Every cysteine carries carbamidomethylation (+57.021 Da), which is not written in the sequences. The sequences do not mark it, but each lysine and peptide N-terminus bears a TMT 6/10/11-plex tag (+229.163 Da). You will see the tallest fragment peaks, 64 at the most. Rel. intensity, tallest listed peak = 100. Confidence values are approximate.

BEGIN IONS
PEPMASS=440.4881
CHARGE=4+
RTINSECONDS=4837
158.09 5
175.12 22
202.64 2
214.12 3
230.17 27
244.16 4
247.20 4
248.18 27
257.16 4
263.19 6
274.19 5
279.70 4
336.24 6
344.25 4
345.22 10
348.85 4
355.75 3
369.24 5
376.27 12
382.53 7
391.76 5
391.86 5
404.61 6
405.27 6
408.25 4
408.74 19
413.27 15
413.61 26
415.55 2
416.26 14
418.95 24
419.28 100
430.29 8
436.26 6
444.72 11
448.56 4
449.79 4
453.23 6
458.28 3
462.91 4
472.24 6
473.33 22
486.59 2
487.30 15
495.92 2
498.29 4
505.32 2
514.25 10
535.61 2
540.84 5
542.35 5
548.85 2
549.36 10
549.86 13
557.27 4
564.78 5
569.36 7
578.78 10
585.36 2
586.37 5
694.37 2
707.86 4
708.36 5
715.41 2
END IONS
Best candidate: REEEDREVAAAVR (confidence 99%)
Chemical formula: C69[13C]4H124N23[15N]O26
Monoisotopic mass: 1757.9223 Da
Intensity explained: 32%
Cleavages seen: 8 of 12
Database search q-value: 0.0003
Taxon: Homo sapiens
Order not shown by the fragments: R1-D5
Fragment annotation: 175.12: y(1), 274.19: y(2), 345.22: y(3), 416.26: y(4), 487.30: y(5), 586.37: y(6), 715.41: y(7), 436.26: y(8)²⁺, 444.72: b(5)²⁺, 348.85: b(6)³⁺, 391.86: b(7)³⁺, 448.56: b(9)³⁺, 707.86: b(10)²⁺, 472.24: b(10)³⁺, 495.92: b(11)³⁺, 158.09: y(1)-NH3, 257.16: y(2)-NH3, 498.29: b(2)-NH3, 514.25: b(6)-NH3²⁺, 578.78: b(7)-NH3²⁺, 214.12: internal-AAA, 230.17: whole tag, 708.36: b(10)²⁺ M+1

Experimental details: The origin of the sample is Homo sapiens. Recorded for this sample: material: lung tissue; clinical group: never-smoker lung adenocarcinoma without EGFR or ALK alteration; extract: tryptic peptides, high-pH reversed-phase fraction, global proteome; fraction: 19. The peptides come from proteins digested with trypsin. Instrument used: Q Exactive. Fragmentation used: HCD.